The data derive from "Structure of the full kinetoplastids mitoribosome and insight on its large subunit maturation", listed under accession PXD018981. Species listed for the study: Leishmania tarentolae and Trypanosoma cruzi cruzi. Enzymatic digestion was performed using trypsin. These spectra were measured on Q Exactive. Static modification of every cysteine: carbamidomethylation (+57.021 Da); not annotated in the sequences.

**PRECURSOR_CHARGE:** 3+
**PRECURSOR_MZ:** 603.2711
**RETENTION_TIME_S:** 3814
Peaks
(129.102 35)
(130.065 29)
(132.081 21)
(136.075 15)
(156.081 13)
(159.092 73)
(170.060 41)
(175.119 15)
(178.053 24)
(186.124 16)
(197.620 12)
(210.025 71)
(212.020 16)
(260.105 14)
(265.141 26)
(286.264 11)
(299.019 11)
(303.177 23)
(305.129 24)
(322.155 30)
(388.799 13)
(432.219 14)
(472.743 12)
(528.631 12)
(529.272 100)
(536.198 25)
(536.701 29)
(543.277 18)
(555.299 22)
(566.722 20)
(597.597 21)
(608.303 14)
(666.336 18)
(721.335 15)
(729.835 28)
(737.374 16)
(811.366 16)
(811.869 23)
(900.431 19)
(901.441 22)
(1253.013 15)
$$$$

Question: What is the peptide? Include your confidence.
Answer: WYEDEGKYAHPEAGR, probability 0.99

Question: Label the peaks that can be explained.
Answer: 136.075 (immonium Y), 159.092 (immonium W), 175.119 (y1), 186.124 (int(GK)), 265.141 (y5^2), 303.177 (y3), 322.155 (a2), 432.219 (y4), 529.272 (y5), 543.277 (y10^2), 597.597 (p-NH3^3), 666.336 (y6), 729.835 (y13^2), 737.374 (y7), 811.366 (y14^2), 811.869 (y14^2 isotope), 900.431 (y8), 901.441 (y8 isotope)

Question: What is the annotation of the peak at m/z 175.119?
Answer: You are looking at y1 at m/z 175.119, which corresponds to the last residue (R), charge 1+.

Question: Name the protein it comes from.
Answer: Large ribosomal subunit protein uL15/eL18 domain-containing protein (C3747_6g693, A0A2V2XHS9, Trypanosoma cruzi), residues 301 to 315 (not unique: other genes encoding it, 3).